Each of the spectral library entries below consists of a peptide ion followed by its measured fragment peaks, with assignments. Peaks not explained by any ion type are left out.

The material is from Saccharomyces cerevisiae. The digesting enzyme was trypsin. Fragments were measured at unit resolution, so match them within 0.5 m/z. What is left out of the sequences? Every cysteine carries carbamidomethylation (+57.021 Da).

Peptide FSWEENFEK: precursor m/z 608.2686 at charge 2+
423.27	16	y_3
491.26	78	y_7²⁺
520.24	13	y_4-NH3
534.77	28	y_8²⁺
537.30	10	y_4
599.30	18	prec-H2O²⁺
649.35	14	y_5-NH3
666.35	100	y_5
667.36	45	y_5+i
777.37	22	y_6-H2O
795.39	83	y_6
981.48	59	y_7
982.48	13	y_7+i
1068.51	49	y_8
Estimated confidence: 0.99